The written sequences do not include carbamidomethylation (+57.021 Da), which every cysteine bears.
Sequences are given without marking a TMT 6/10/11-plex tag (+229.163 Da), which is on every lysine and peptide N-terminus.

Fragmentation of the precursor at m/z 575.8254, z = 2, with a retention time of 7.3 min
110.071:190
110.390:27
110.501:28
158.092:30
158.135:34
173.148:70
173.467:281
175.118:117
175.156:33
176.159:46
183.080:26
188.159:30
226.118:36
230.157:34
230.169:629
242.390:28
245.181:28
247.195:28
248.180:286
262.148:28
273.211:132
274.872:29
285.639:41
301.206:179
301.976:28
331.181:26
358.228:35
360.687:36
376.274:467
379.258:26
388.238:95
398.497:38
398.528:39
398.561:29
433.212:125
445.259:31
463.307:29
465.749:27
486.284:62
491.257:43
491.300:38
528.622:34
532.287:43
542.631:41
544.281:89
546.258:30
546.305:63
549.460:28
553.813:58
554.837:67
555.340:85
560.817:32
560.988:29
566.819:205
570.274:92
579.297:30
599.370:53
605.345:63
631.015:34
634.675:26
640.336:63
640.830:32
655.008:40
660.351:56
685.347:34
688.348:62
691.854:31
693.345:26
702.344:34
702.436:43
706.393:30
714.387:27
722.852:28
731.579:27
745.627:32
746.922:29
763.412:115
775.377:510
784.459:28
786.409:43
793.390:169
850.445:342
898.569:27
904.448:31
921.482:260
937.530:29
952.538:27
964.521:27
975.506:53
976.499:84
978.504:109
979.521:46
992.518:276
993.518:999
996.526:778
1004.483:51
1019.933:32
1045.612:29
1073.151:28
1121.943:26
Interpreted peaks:
230.169,tag ion
775.377,b6
376.274,y1
850.445,y6
566.819,precursor-H2O²⁺
301.206,b1
273.211,a1
763.412,y5
388.238,b2
546.305,b4
605.345,y3
660.351,b5
491.300,y2
445.259,b3
706.393,y4
Top hit: ASGTNDK
Chance of being right: 0.99
Elemental formula: C42[13C]8H85N11[15N]2O17
Theoretical neutral mass: 1149.6395 Da
Precursor error: -2.9 ppm
Bonds covered: 6 of 6
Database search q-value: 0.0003
Protein: L-glutamate gamma-semialdehyde dehydrogenase (CTHT_0060010, G0SEX2)
Protein's organism: Chaetomium thermophilum
Measured neutral mass: 1149.636 Da
Residues the ladder does not order: none

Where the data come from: Taxonomy: Thermochaetoides thermophila. The sample: strain: CGMCC 3.17990; material: mycelium; medium: CCM medium; time: 3 days growth; temperature: 30, 50 and 55 °C mixed in one TMT set; fraction: 11. Protease for the digest: trypsin. Recorded with HCD fragmentation (instrument: Q Exactive Plus).